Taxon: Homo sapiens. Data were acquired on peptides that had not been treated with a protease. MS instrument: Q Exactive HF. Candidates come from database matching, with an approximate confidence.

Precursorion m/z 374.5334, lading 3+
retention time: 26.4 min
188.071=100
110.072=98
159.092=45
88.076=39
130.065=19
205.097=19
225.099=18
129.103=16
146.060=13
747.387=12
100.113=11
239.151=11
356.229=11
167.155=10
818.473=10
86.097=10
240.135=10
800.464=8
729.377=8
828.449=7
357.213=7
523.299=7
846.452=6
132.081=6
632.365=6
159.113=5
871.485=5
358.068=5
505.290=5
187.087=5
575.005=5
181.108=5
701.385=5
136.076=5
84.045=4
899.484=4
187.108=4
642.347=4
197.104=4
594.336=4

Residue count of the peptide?
Residues: 10.

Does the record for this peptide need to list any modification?
No reportable modification.

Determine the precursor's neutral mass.
It comes to 1120.578 Da, via (m/z − 1.00728) × 3.

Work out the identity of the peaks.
{"205.097": "y1", "225.099": "b2", "523.299": "b5", "747.387": "b7", "846.452": "b8", "187.087": "y1-H2O", "505.290": "b5-H2O", "642.347": "b6-H2O", "729.377": "b7-H2O", "828.449": "b8-H2O", "899.484": "b9-H2O", "197.104": "a2", "159.113": "int SV-CO", "187.108": "int SV", "110.072": "immonium H", "159.092": "immonium W"}

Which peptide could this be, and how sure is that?
  HSAKVHSVAW 99%

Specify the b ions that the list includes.
b2, b5, b7 and b8.

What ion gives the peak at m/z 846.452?
It is b8 at m/z 846.452: the first 8 residues (HSAKVHSV), charge 1+.

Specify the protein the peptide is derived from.
THO complex subunit 3 (THOC3, Q96J01), residues 54 to 63.

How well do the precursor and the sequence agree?
The theoretical value, m/z 374.5332, yields a relative error of +0.5 ppm.